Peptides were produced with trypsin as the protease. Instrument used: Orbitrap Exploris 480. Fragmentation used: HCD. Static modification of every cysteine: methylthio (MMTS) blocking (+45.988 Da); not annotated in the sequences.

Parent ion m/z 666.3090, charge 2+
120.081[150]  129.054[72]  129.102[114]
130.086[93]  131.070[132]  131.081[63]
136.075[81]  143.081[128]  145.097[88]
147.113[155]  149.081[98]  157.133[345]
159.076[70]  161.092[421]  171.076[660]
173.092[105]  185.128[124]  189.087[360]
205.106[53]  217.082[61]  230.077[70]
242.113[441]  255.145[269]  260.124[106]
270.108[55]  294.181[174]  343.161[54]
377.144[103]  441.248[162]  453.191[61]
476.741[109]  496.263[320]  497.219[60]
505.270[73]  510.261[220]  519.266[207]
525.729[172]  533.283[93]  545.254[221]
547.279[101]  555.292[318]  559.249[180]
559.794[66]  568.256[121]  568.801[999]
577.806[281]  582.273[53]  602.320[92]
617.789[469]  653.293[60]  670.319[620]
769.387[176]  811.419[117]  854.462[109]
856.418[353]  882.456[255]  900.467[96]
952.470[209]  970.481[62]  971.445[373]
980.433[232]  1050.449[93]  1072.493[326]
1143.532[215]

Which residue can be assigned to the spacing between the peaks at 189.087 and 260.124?
The residue mass of alanine (A) is 71.037, which matches the gap of 71.037.

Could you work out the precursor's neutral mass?
With 1.00728 as the proton mass, (m/z − 1.00728) × 2 = 1330.603 Da.

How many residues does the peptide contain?
12 residues long.

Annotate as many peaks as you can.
{"y1 +K": 147.11, "y2 +F": 294.18, "y3 +F": 441.25, "y4 +N": 555.29, "y5 +N(deam)": 670.32, "y6 +V": 769.39, "y7 +S": 856.42, "y8 +D": 971.45, "y9 +T": 1072.49, "y10 +A": 1143.53, "b2 +TS": 189.09, "b3 +A": 260.12, "y1-H2O": 129.10, "y1-NH3": 130.09, "y5-NH3": 653.29, "b2-H2O": 171.08, "b3-H2O": 242.11, "b4-H2O": 343.16, "a2": 161.09, "internal SA-CO": 131.08, "internal AT-CO": 145.10, "internal SA": 159.08, "internal AT": 173.09, "internal TD": 217.08, "internal N(deam)N": 230.08, "internal N(deam)NF": 377.14, "Imm-F": 120.08}

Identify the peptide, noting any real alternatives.
TSATDSVN(deam)NFFK
Chance of being right: 0.95
Not ruled out: TSATDSVNN(deam)FFK (prob. 0.05)
The site of the modification is ambiguous.

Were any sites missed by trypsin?
No site was missed.

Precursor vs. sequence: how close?
Calculated m/z 666.3093 implies an error of -0.5 ppm.

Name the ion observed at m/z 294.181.
The ion y2 gives the peak at m/z 294.181; it corresponds to the last 2 residues (FK), charge 1+.

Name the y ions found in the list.
y1, y2, y3, y4, y5, y6, y7, y8, y9 and y10.